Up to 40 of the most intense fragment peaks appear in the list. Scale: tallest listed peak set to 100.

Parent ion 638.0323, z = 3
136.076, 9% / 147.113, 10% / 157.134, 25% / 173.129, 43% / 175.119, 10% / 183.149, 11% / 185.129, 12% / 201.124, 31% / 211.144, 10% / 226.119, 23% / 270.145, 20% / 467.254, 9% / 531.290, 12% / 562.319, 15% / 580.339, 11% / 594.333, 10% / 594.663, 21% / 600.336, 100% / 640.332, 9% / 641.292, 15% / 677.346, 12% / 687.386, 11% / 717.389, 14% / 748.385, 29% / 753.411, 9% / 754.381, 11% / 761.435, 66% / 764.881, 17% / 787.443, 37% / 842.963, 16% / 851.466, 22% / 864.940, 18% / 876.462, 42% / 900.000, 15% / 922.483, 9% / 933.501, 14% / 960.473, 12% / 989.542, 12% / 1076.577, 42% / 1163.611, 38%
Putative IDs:
- IPQSLVDLLK[Carbamidomethyl]ADASGTVK	fairly high, 90%
Mods: carbamidomethylation on K10
Chemical formula: C84H146N22O28
Explained intensity: 40%
Bonds covered: 10 of 17
Neutral mass: 1911.075 Da
Residues the ladder does not order: S4-L5, V6-D7, A13-V17
Peak identities: 147.11 -> y1, 183.15 -> a2, 211.14 -> b2, 467.25 -> y9++, 562.32 -> y6, 580.34 -> y11++, 600.34 -> y17+++, 640.33 -> int. PQSLVD, 677.35 -> y7, 687.39 -> y13++, 748.39 -> y8, 753.41 -> b7, 787.44 -> y15++, 842.96 -> y16-NH3++, 851.47 -> y16++, 900.00 -> y17++, 933.50 -> y9

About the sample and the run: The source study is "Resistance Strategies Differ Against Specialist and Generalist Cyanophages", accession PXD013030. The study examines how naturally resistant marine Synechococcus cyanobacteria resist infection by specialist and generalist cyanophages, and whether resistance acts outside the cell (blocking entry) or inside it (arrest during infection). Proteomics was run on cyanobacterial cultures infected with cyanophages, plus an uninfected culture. The sample: organism: Synechococcus; treatment: cyanophage infection. The protein sample was treated with trypsin for digestion. Spectra were recorded on Q Exactive using HCD fragmentation.